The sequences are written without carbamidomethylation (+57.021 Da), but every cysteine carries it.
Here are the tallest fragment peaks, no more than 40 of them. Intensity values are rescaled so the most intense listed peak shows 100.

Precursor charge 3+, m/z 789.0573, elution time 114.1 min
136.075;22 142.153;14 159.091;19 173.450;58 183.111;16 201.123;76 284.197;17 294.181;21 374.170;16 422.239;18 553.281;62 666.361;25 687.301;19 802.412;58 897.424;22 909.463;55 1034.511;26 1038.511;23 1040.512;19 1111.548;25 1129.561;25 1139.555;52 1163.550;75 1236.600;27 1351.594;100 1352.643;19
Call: EVYAVTHDLTPTEGWIMQFK
Posterior probability: 90%
Close rivals: none in contention
Elemental formula: C109H161N25O32S | Bonds covered: 8 of 19 | Species: Homo sapiens
Identified fragments: Y immonium at 136.075, W immonium at 159.091, a(2) at 201.123, y(2) at 294.181, b(3)-H2O at 374.170, y(3) at 422.239, y(4) at 553.281, y(5) at 666.361, y(7) at 909.463, y(8) at 1038.511, b(10)-H2O at 1111.548, b(10) at 1129.561, y(9) at 1139.555, y(10) at 1236.600

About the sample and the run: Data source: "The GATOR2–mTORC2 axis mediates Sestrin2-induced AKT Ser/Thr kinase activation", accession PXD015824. This one is from Homo sapiens. Proteins were cut into peptides with trypsin. Instrument used: Orbitrap Fusion. Fragmentation used: HCD.